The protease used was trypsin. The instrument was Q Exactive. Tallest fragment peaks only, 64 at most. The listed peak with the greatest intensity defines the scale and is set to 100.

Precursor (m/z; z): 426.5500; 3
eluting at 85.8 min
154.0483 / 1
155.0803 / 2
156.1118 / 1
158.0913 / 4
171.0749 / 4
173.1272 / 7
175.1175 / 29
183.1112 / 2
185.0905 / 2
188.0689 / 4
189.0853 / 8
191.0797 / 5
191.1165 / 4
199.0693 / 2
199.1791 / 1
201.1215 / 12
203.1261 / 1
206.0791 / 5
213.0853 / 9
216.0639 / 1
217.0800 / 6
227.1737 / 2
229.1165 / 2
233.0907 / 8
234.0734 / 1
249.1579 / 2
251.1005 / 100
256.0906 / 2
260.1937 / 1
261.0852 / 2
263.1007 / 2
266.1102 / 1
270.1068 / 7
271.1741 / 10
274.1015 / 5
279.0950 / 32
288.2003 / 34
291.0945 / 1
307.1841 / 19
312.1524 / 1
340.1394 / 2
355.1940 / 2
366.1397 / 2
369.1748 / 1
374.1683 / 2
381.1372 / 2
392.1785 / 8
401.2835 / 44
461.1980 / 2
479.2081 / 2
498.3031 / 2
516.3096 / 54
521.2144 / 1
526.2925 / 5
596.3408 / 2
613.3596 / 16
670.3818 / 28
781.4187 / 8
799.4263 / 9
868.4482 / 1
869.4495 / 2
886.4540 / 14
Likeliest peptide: DYVTEGPN[Deamidated]ILR 99%
Mods: deamidation on N8; Molecular formula: C56H88N14O20; Monoisotopic mass: 1276.6299 Da; Mass error: -1.4 ppm; Bond coverage: 8 of 10; Order not shown by the fragments: D1-Y2, V3-T4
Interpreted peaks: 155.08 -> int GP | 158.09 -> y1-NH3 | 173.13 -> int VT-CO | 175.12 -> y1 | 183.11 -> int VT-H2O | 185.09 -> int PN[Deamidated]-CO | 199.18 -> int IL-CO | 201.12 -> int VT | 213.09 -> int PN[Deamidated] | 227.17 -> int IL | 229.12 -> int N[Deamidated]I | 251.10 -> a2 | 261.09 -> b2-H2O | 270.11 -> int GPN[Deamidated] | 271.17 -> y2-NH3 | 279.10 -> b2 | 288.20 -> y2 | 307.18 -> y5^2 | 401.28 -> y3 | 461.20 -> b4-H2O | 479.21 -> b4 | 516.31 -> y4 | 596.34 -> y5-NH3 | 613.36 -> y5 | 670.38 -> y6 | 781.42 -> y7-H2O | 799.43 -> y7